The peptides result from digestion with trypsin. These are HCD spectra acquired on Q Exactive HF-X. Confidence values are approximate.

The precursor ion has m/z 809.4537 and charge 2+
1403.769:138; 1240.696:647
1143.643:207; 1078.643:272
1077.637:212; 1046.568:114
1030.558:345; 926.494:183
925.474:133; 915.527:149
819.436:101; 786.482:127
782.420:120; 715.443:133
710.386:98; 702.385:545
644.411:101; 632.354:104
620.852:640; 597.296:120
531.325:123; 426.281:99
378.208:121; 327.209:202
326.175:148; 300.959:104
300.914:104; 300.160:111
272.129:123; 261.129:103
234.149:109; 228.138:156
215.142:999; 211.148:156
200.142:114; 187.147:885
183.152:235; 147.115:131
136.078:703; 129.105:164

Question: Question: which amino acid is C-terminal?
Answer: K, lysine.

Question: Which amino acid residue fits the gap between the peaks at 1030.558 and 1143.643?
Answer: A residue mass of 113.084, that of leucine or isoleucine (L/I), matches the observed gap of 113.085.

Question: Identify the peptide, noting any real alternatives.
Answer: TIYPLDEAAIIEAAK
Posterior probability: 0.99

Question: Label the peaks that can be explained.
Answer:
129.105 → y1-18
136.078 → immonium Y
147.115 → y1
183.152 → int(PL-28)
187.147 → a2
200.142 → y2-18
211.148 → int(PL)
215.142 → b2
261.129 → int(YP)
272.129 → int(EAA)
326.175 → int(PLD)
378.208 → b3
531.325 → y5
597.296 → int(PLDEAA)
620.852 → y12(2+)
644.411 → y6
702.385 → y13(2+)
715.443 → y7
786.482 → y8
915.527 → y9
1030.558 → y10
1143.643 → y11
1240.696 → y12
1403.769 → y13

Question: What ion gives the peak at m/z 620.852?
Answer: m/z 620.852 is due to y12(2+), that is, the last 12 residues (PLDEAAIIEAAK), charge 2+.

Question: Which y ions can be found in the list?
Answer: y1, y5, y6, y7, y8, y9, y10, y11, y12 and y13.

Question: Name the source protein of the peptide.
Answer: Alpha-ketoacid dehydrogenase subunit beta (CNY62_01965, A0A1D2K762, Brochothrix thermosphacta), residues 238 to 252.